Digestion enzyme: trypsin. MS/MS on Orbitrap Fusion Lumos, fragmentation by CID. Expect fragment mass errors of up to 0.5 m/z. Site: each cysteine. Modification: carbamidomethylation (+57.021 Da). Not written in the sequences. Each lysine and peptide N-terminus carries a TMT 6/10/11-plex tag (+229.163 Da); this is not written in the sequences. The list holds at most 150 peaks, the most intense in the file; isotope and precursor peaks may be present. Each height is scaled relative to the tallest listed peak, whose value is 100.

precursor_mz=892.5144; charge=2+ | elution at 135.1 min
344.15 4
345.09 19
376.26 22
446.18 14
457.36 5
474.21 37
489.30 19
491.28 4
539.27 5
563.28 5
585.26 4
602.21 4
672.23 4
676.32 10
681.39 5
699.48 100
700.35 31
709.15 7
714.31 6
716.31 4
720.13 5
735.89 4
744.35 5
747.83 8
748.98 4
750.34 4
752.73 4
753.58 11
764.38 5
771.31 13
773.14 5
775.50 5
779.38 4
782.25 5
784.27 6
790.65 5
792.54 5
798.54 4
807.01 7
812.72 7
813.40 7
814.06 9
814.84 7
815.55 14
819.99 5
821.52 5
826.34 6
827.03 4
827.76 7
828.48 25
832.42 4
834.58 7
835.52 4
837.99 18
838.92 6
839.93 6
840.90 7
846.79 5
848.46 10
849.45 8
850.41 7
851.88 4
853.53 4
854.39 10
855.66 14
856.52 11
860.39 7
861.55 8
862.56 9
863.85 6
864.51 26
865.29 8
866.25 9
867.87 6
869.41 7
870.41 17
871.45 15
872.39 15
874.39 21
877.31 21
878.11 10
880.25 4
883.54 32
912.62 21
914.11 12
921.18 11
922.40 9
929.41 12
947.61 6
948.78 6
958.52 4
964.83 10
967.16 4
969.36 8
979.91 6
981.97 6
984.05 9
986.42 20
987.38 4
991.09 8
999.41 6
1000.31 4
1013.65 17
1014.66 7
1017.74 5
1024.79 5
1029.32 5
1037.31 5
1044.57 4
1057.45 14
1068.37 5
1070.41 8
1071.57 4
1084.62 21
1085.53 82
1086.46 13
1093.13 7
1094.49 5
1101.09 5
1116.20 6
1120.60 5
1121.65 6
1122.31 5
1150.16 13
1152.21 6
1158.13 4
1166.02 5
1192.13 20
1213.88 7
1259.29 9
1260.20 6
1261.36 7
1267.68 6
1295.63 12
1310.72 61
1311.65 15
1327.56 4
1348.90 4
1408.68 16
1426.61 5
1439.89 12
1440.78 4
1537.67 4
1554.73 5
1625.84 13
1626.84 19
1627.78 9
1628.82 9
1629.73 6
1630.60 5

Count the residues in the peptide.
It contains 13 residues.

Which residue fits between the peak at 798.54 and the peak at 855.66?
Here the gap is 57.12, a match for glycine (G) with its residue mass of 57.02.

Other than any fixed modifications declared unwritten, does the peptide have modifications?
None.

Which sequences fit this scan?
DEPEATGGVPILK, near certain

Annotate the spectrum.
345.09 [b1]; 376.26 [y1]; 446.18 [a2]; 474.21 [b2]; 489.30 [y2]; 672.23 [a4]; 699.48 [y4]; 771.31 [b5]; 798.54 [y5]; 854.39 [b6-H2O]; 855.66 [y6]; 872.39 [b6]; 883.54 [parent-H2O^2]; 912.62 [y7]; 929.41 [b7]; 986.42 [b8]; 987.38 [b8 13C]; 1013.65 [y8]; 1014.66 [y8 13C]; 1084.62 [y9]; 1085.53 [b9]; 1086.46 [b9 13C]; 1267.68 [a11]; 1295.63 [b11]; 1310.72 [y11]; 1311.65 [y11 13C]; 1408.68 [b12]; 1439.89 [y12]; 1440.78 [y12 13C]

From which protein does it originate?
Neural cell adhesion molecule 1 (Ncam1, P13595), residues 521 to 533.

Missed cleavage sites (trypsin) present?
Missed cleavages: none.

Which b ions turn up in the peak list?
b1, b2, b5, b6, b7, b8, b9, b11 and b12.